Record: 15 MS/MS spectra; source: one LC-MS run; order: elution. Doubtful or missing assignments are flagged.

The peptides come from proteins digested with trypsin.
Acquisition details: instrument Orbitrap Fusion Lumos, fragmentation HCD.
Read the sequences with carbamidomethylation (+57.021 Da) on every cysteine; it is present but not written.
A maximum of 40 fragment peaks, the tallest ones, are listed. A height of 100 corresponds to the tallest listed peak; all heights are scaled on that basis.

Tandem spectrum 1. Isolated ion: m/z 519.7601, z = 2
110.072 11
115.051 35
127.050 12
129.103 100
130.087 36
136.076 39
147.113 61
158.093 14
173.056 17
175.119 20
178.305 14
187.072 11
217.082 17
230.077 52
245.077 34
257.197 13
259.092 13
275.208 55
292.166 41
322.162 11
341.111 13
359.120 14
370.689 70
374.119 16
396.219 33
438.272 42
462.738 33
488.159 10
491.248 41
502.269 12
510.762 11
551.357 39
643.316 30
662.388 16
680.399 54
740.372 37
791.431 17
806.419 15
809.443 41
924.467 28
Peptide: no peptide assigned
Precursor neutral mass: 1037.506 Da

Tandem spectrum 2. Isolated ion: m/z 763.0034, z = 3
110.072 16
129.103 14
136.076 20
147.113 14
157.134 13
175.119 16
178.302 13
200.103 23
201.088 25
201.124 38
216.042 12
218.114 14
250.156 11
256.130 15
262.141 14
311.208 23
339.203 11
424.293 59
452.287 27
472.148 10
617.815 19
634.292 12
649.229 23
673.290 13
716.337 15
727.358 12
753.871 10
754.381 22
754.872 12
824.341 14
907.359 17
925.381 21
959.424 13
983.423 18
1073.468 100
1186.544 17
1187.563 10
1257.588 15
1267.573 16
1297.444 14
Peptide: TREGNDFYHEMNDSN[+0.9840]VLDK picked at isotope +2
Confidence in the match: 0.25
Other contenders: TREGNDFYHEMN[+0.9840]DSNVLDK picked at isotope +2 (0.20); TREGNDFYHEMNDSNVLDK picked at isotope +3 (0.15)
Deamidation and a 13C precursor both add about 1 Da.
Precursor neutral mass: 2285.988 Da (M+2 peak)
Annotated peaks (best match):
imm. H: 110.07
y1-H2O: 129.10
imm. Y: 136.08
y1: 147.11
y2: 262.14
b6: 673.29
b8: 983.42

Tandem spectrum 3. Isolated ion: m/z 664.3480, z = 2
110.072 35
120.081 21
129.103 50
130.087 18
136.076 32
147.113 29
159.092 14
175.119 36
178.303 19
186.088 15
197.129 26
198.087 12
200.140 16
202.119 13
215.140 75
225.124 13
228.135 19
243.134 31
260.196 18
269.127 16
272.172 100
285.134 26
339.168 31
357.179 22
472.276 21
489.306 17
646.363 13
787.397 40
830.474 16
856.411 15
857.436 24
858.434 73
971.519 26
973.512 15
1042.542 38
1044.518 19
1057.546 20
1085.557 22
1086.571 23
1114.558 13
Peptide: FHALETPLENR picked at isotope +1
Confidence in the match: 0.70
Other contenders: QLDILGDNGNLR (0.10)
The evidence is split between these peptides.
Precursor neutral mass: 1326.681 Da (M+1 peak)
Annotated peaks (best match):
imm. H: 110.07
imm. F: 120.08
y1: 175.12
b2: 285.13
int. LEN-H2O: 339.17
int. LEN: 357.18
y7: 858.43
y8: 971.52

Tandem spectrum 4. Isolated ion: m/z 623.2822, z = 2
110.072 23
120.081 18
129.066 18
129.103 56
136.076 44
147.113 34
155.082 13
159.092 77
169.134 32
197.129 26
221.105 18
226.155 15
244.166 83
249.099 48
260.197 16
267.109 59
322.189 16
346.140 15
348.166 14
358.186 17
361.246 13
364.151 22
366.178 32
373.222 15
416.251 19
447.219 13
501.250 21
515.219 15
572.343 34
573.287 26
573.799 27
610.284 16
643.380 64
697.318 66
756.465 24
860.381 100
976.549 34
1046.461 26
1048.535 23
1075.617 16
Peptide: none found
Precursor neutral mass: 1244.550 Da

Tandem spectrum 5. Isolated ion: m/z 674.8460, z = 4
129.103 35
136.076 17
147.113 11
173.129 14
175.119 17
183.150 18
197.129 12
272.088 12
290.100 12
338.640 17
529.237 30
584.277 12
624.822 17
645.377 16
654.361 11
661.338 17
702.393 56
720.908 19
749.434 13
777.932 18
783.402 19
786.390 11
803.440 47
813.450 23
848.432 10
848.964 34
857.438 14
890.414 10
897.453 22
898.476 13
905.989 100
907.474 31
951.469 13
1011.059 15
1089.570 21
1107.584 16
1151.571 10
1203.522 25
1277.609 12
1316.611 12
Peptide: RGEEGM[+15.9949]PLNAANPR[+14.0157]PNNVYGQIIR
Confidence in the match: 0.35
Precursor neutral mass: 2695.355 Da
Annotated peaks:
imm. Y: 136.08
y1: 175.12
b6^2+: 338.64
b5: 529.24
y12^2+: 720.91
y6: 749.43
y13^2+: 777.93
y14^2+: 813.45
y15^2+: 848.96
y16^2+: 905.99
y18^2+: 1011.06

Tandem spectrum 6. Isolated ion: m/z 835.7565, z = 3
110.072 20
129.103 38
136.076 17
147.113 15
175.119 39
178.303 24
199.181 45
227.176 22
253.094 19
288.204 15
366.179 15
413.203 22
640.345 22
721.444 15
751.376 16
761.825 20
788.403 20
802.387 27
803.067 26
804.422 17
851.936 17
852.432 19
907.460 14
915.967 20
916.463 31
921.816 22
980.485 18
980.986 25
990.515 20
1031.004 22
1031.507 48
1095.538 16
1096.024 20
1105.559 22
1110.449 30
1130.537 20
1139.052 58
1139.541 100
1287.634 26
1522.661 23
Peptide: LLSQ[+0.9840]TEQQQAQSPLRDEFIDR picked at isotope +2
Confidence in the match: 0.30
Other contenders: LLSQTEQQQAQ[+0.9840]SPLRDEFIDR picked at isotope +2 (0.20); LLSQTEQQQ[+0.9840]AQSPLRDEFIDR picked at isotope +2 (0.15); LLSQTEQ[+0.9840]QQAQSPLRDEFIDR picked at isotope +2 (0.15)
Precursor neutral mass: 2504.248 Da (M+2 peak)
Annotated peaks (best match):
y1: 175.12
a2: 199.18
b2: 227.18
y14^2+: 851.94
y14^2+ isotope: 852.43
y15-NH3^2+: 907.46
y15^2+: 915.97
y15^2+ isotope: 916.46
y16^2+: 980.49
y16^2+ isotope: 980.99
y17^2+: 1031.00
y17^2+ isotope: 1031.51
y18^2+: 1095.54
y19-NH3^2+: 1130.54
y19^2+: 1139.05

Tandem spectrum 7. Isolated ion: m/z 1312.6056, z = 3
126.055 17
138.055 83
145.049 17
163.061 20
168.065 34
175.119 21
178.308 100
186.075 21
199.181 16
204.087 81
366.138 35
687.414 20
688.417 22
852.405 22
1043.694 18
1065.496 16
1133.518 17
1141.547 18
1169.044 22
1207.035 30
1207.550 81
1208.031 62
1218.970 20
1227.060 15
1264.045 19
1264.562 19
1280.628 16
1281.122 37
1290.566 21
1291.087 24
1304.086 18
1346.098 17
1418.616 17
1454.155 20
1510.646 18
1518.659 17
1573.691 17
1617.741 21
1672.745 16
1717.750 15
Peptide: not identified
Precursor neutral mass: 3934.795 Da

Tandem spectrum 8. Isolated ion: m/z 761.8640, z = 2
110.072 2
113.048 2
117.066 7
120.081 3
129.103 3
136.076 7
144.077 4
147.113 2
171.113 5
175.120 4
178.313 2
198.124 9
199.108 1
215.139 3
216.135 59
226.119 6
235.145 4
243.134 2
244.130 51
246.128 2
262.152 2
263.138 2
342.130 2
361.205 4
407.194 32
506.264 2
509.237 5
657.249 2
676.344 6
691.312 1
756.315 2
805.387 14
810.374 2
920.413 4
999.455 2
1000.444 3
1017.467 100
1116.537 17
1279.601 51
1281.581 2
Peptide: unknown
Precursor neutral mass: 1521.713 Da

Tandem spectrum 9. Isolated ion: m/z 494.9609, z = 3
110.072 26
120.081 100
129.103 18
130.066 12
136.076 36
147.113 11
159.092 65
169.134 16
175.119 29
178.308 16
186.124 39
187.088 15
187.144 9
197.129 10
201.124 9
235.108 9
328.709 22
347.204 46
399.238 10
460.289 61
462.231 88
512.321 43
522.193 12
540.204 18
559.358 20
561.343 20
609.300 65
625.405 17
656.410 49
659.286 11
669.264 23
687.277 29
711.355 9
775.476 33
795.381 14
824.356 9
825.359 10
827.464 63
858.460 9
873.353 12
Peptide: RLELLSDPVALSR[+14.0157]
Confidence in the match: 0.25
Precursor neutral mass: 1481.861 Da
Annotated peaks:
y3-H2O^2+: 186.12
y6^2+: 328.71
b3: 399.24
y4: 460.29
b4: 512.32
y5: 559.36
b5: 625.41
y6: 656.41
b7: 827.46

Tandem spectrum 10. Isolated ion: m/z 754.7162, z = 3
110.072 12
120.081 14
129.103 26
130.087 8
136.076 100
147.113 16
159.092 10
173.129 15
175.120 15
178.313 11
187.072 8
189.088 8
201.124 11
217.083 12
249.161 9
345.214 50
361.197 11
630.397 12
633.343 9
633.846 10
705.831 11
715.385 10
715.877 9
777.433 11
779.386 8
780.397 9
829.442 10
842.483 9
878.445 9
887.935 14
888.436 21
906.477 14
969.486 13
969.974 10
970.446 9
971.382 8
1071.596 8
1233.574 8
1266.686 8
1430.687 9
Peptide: unassigned
Precursor neutral mass: 2261.127 Da

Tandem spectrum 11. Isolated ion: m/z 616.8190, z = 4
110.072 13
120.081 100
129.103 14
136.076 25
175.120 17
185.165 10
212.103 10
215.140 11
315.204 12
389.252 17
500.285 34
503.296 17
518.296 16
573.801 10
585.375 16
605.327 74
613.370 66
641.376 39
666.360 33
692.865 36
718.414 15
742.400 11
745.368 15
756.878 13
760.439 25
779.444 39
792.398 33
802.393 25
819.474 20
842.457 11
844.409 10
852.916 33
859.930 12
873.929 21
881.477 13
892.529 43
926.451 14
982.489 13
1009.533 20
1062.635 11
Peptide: RIETLFTNDLDHGAYISE[+14.0157]TVR
Confidence in the match: 0.80
Other contenders: RIETLFTNDLDHGAYISETVR[+14.0157] (0.05)
Too few site-determining ions to place the modification firmly.
Precursor neutral mass: 2463.247 Da
Annotated peaks (best match):
imm. H: 110.07
imm. F: 120.08
imm. Y: 136.08
y1: 175.12
int. TL: 215.14
b4: 500.29
y4: 518.30
y10^2+: 573.80
a5: 585.38
y5: 605.33
b5: 613.37
y6: 718.41
y13^2+: 745.37
b13^2+: 756.88
b6: 760.44
b14^2+: 792.40
y14^2+: 802.39
y15-NH3^2+: 844.41
y15^2+: 852.92
b15^2+: 873.93
y7: 881.48
y16^2+: 926.45
y9: 1009.53

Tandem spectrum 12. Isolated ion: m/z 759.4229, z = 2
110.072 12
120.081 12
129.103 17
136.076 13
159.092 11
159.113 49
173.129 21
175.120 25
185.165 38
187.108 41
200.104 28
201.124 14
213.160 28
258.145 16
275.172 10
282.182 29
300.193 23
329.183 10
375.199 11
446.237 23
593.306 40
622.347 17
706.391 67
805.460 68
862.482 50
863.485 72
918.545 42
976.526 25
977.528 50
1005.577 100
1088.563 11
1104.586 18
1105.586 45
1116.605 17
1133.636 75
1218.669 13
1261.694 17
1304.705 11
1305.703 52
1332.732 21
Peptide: IVSIQ[+0.9840]NPYSLLNR
Confidence in the match: 0.95
Modifications: deamidation on Q5 | Precursor error: +4.2 ppm | Precursor neutral mass: 1516.831 Da | Order not shown by the fragments: I1-V2, I4-Q5, P7-L10, L11-N12
Annotated peaks:
imm. Y: 136.08
y1: 175.12
a2: 185.17
b2: 213.16
b3-H2O: 282.18
b3: 300.19
y7: 862.48
y8: 976.53
b10: 1116.61
y10: 1218.67

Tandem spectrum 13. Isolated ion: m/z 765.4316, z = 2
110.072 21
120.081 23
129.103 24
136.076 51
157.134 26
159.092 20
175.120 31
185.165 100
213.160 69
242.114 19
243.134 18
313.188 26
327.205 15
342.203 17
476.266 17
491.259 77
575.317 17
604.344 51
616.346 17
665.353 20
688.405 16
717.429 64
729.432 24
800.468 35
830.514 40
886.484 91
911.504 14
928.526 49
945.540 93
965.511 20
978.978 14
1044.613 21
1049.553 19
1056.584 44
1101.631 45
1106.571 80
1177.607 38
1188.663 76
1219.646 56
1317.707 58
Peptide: no peptide assigned
Precursor neutral mass: 1528.849 Da

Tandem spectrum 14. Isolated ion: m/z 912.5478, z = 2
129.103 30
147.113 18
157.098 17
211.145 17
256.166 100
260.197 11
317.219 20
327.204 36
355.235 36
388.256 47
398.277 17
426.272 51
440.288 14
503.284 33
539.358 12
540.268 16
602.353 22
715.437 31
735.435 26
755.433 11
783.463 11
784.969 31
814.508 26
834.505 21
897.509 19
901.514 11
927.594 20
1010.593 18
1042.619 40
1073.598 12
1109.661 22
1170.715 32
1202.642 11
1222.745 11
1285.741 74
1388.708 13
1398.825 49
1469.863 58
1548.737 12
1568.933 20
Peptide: no peptide assigned
Precursor neutral mass: 1823.081 Da

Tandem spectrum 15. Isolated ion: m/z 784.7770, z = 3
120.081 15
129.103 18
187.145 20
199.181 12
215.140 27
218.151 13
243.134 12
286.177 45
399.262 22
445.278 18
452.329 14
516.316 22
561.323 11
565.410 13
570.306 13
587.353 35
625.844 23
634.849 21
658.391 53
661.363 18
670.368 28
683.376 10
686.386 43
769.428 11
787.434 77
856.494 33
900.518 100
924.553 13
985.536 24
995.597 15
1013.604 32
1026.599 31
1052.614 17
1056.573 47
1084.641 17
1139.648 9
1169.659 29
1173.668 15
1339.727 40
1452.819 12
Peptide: unassigned
Precursor neutral mass: 2351.309 Da